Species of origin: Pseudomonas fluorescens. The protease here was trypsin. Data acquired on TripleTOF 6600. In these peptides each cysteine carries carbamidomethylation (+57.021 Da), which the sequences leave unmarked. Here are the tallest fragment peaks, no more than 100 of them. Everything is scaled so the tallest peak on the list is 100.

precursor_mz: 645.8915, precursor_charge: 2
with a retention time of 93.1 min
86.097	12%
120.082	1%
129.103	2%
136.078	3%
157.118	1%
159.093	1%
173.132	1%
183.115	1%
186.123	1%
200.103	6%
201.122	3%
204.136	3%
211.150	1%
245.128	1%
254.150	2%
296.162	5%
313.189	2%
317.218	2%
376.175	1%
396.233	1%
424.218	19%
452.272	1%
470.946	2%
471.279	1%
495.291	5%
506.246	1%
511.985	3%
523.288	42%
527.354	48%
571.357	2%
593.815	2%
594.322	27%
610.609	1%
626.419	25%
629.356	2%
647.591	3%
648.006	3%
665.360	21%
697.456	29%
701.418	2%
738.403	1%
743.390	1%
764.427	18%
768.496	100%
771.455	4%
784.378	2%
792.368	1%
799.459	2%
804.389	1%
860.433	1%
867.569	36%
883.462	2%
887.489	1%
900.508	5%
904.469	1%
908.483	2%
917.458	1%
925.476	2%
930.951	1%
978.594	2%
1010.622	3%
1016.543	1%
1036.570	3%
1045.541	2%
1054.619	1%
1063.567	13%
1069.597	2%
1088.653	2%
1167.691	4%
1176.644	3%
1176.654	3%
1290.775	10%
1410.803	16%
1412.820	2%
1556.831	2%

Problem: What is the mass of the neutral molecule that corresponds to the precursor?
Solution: From (m/z − 1.00728) × 2 we get 1289.768 Da.

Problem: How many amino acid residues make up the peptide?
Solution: A total of 13 residues.

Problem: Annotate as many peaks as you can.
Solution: {"y2+ +GK": 204.136, "y3+ +L": 317.218, "y5+ +PL": 527.354, "y6+ +V": 626.419, "y7+ +A": 697.456, "y8+ +A": 768.496, "y9+ +V": 867.569, "b3+ +[Gln->pyro-Glu]-QIA": 296.162, "b4+ +Q": 424.218, "b5+ +V": 523.288, "b6+ +A": 594.322, "b7+ +A": 665.360, "b8+ +V": 764.427, "y1-H2O+": 129.103, "y2-H2O+": 186.123, "y10-NH3+": 978.594, "a5+": 495.291, "prec+": 1290.775, "int AQ": 200.103, "int IAQ": 313.189, "Imm-L/I": 86.097}

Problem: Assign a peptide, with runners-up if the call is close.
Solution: [Gln->pyro-Glu]-QIAQVAAVPLLGK (very strong)